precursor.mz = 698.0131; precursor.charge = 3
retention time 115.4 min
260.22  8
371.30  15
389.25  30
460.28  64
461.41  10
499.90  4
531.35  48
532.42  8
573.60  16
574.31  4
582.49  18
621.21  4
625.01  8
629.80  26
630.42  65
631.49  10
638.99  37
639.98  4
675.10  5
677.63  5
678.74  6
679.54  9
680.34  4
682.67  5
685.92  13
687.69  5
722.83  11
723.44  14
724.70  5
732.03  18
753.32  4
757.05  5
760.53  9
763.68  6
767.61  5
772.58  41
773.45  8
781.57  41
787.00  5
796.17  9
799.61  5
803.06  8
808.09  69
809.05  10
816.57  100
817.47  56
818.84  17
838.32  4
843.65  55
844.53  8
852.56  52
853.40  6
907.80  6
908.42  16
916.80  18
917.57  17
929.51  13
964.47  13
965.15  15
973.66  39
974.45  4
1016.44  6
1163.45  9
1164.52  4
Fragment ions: 260.22: y(2), 389.25: y(3), 460.28: y(4), 531.35: y(5), 630.42: y(6), 816.57: y(8), 929.51: y(9), 1016.44: b(8), 1163.45: b(9), 582.49: b(9)++, 638.99: b(10)++, 732.03: b(12)++, 781.57: b(13)++, 852.56: b(15)++, 916.80: b(16)++, 973.66: b(17)++, 371.30: y(3)-H2O, 629.80: b(10)-H2O++, 722.83: b(12)-H2O++, 772.58: b(13)-H2O++, 808.09: b(14)-H2O++, 843.65: b(15)-H2O++, 964.47: b(17)-H2O++, 461.41: y(4) M+1, 532.42: y(5) M+1, 631.49: y(6) M+1, 817.47: y(8) M+1, 1164.52: b(9) M+1
Candidate: EHYLNTEEFIDAVAAELK 0.99
PTMs: none | Monoisotopic mass: 2091.0161 Da | Error: +0.7 ppm | Share of listed intensity explained: 76% | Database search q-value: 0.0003 | Precursor neutral mass: 2091.017 Da

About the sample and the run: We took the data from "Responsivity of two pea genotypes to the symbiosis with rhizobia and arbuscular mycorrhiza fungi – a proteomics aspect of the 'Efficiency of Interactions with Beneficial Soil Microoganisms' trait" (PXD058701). The sample under study is from Lathyrus oleraceus. Experimental condition: strain: k-3358 (low responsive); material: root; treatment: non-inoculated control; time: 4 weeks growth; medium: non-sterile soil. Enzyme used for proteolysis: trypsin. Instrument = LTQ Orbitrap; fragmentation = CID. Fragment tolerance: 0.5 m/z.